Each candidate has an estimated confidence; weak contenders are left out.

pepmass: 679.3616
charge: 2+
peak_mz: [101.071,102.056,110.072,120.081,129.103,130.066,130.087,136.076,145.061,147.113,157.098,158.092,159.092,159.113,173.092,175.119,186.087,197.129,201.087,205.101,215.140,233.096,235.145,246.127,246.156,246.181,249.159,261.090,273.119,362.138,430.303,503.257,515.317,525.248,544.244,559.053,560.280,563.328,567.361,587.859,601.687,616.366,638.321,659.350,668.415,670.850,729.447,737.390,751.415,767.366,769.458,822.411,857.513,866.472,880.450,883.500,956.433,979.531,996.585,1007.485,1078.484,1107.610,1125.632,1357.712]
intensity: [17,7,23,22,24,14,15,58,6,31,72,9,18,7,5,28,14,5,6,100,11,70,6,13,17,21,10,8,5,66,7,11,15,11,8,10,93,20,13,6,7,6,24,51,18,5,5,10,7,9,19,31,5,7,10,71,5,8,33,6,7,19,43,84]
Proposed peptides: {"TMEINTTHAIVK": "99%"}
Calculated mass: 1356.7071 Da; Bonds covered: 9 of 11; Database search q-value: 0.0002; Protein match: Heat shock protein 83 (HSP83, P12861); Protein's organism: Trypanosoma brucei; Precursor neutral mass: 1356.709 Da; Order not fixed by the main ion series: T1-M2, A9-I10
Identified fragments:
  102.056 imm(E)
  110.072 imm(H)
  129.103 y(1)-H2O
  130.087 y(1)-NH3
  147.113 y(1)
  205.101 a(2)
  233.096 b(2)
  246.181 y(2)
  261.090 int. ME
  362.138 b(3)
  430.303 y(4)
  567.361 y(5)
  668.415 y(6)
  670.850 precursor-NH3^2
  769.458 y(7)
  866.472 y(8)-NH3
  883.500 y(8)
  996.585 y(9)
  1107.610 y(10)-H2O
  1125.632 y(10)
  1357.712 precursor

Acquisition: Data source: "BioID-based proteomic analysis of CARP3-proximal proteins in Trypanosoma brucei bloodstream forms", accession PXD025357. Species: Trypanosoma brucei. The sample: material: cells; time: bloodstream form. enzyme=trypsin. The data come from Q Exactive. Fragment m/z values are singly charged equivalents where a charge could be assigned, and as recorded otherwise.